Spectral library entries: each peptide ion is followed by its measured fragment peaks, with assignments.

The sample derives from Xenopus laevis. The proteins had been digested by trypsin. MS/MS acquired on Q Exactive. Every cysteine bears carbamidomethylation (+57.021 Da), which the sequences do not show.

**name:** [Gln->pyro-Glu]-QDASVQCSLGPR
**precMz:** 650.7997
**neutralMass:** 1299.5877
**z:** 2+
m/z	relative abundance	assignment
92.017	79
97.005	185
101.071	69	immonium Q
102.055	49
113.107	96
115.021	147
120.081	163
122.081	172
129.102	163
130.050	253
131.070	44
131.081	77
133.085	87
136.075	191
141.066	202
141.102	98
147.077	409
149.679	40
154.086	50
158.091	52	y1-NH3
159.076	52
159.112	68
160.043	286
175.119	93	y1
176.020	42
178.053	999
183.076	48
187.108	60
199.291	38
200.103	51
210.025	543
215.138	40
218.113	158
227.066	47	b2
251.051	47
252.035	278
252.097	69
270.110	55	a3
272.171	195	y2
297.155	45
297.570	39
298.105	48	b3
298.635	41
329.154	50
329.193	351	y3
349.116	66
359.026	95
359.331	42
367.124	549	b4-H2O
385.137	171	b4
407.707	43
438.200	140
529.308	229	y5
685.357	63
689.339	345	y6
814.394	167
817.394	319	y7
Estimated probability: 99%

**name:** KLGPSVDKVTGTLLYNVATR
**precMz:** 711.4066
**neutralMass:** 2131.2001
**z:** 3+
m/z	relative abundance	assignment
147.113	124
155.081	92
158.092	129	y1-NH3
159.092	104
167.081	173
173.128	175
175.119	801	y1
178.052	114
181.096	109
183.113	166
185.091	92
187.144	110
197.128	113
197.165	144
199.180	110
201.123	154
205.097	114
210.025	118
212.102	288
219.149	999
226.119	190
226.154	94
228.134	253
233.092	102
242.113	134	GPS internal
242.186	111	b2
247.144	404
250.118	178
251.101	193
261.087	187
278.113	378
279.094	140
299.136	89
312.177	211
346.177	92
347.203	146	y3
391.196	98	LYN internal
393.138	207
425.261	130
446.272	118	y4
560.313	330	y5
582.365	95	b6
588.324	466
609.275	130
665.364	114
697.388	153	b7
703.352	185
723.376	642	y6
822.386	145
825.491	98
832.396	114
836.460	576	y7
919.422	221
949.541	225	y8
1006.451	218
1007.439	89
1050.594	97	y9
1087.493	94
1088.508	95
1107.615	259	y10
1120.498	120
1208.664	314	y11
1217.548	465
1307.730	103	y12
Estimated probability: 99%

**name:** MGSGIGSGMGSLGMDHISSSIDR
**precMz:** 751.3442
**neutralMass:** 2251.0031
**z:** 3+
m/z	relative abundance	assignment
157.097	139
158.092	147	y1-NH3
159.091	330
160.043	160
167.081	224
169.134	237
171.113	501
173.129	169
175.119	999	y1
178.053	266
183.149	157
184.072	240	GSG-H2O internal
185.092	313
189.069	191	b2
191.118	135
197.128	334
201.123	168
202.082	132	GSG internal
210.025	146
212.102	224
213.087	361
225.099	201
226.119	155
226.155	151
240.099	156
240.134	151
242.150	415
244.165	217
251.150	153
252.036	232
257.127	227
262.140	145
269.161	163
276.102	136	b3
287.172	175
288.203	287
315.111	181	b4-H2O
325.187	154
333.122	179	b4
400.201	152
401.199	162
418.211	283
554.239	178
577.293	157	y5
646.341	242
647.350	246
664.326	861	y6
676.350	127
696.352	137
763.377	328
777.410	340	y7
833.916	146
849.389	328
857.491	198
891.438	133
914.468	510	y8
948.454	209
1019.488	164
1029.493	261	y9
1116.511	130
1133.537	370
1160.547	126	y10
1217.557	550	y11
1246.621	222
Estimated probability: 99%

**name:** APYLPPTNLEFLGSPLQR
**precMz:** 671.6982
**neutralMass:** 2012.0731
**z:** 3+
m/z	relative abundance	assignment
139.530	29
140.021	68
143.118	27
150.989	31
151.996	27
153.055	27
155.070	146
160.043	88
161.026	67
163.042	26
169.097	28	b2
171.113	28
174.989	25
175.119	103	y1
177.112	240
178.053	400
179.037	27
183.149	70
187.042	93
192.014	31
192.998	145
195.123	36
199.097	65
210.025	999
211.144	28
230.128	82
231.113	64
233.165	40
237.025	32
239.149	31
243.123	27
248.139	35
252.035	33
278.148	26
280.165	31
283.177	26
287.149	74
303.177	25	y2
331.174	65
332.160	79	b3
373.221	30
374.209	35	PYL internal
375.204	25
392.193	29
410.204	63	PPTN internal
416.261	34	y3
417.252	67	a4
445.245	98	b4
496.291	78	y4-NH3
513.314	188	y4
523.288	76	PPTNL internal
557.340	80
600.345	113	y5
639.355	61	b6
652.328	86	PPTNLE internal
657.367	546	y6
769.488	31
770.451	103	y7
854.439	106	b8
856.522	82
917.518	100	y8
1046.566	31	y9
1066.659	110
1096.565	32	b10
Estimated probability: 99%

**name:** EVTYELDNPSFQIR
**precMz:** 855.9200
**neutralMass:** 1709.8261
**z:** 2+
m/z	relative abundance	assignment
120.081	753	immonium F
129.066	117
129.102	939
130.065	89
130.086	121
133.086	390
136.076	999	immonium Y
143.118	88
147.113	145
155.081	85
158.092	131	y1-NH3
159.092	384
169.097	83
169.133	89
171.076	87
171.113	137
173.128	164
175.119	619	y1
178.053	185
181.096	146
183.113	322
183.149	131
193.097	93
197.128	167
199.108	130
199.180	252
201.123	662	a2
207.112	153	SF-CO internal
210.025	121
211.107	236	b2-H2O
212.102	91	NP internal
215.139	130
216.098	372
226.118	112
227.101	102
228.133	94
229.118	241	b2
235.106	100	SF internal
237.123	549	TY-CO internal
240.097	85
240.134	101
243.108	92
252.037	86
265.118	429	TY internal
276.100	106
288.202	164	y2
293.113	309	YE internal
294.145	227
312.155	387	b3-H2O
330.166	115	b3
394.161	184	TYE internal
416.262	134	y3
429.214	144
460.221	92	PSFQ internal
563.335	108	y4
650.371	88
687.409	113
730.397	95
747.415	934	y6
861.456	666	y7
976.483	369	y8
1057.504	210
1089.568	299	y9
1218.611	183	y10
Estimated probability: 99%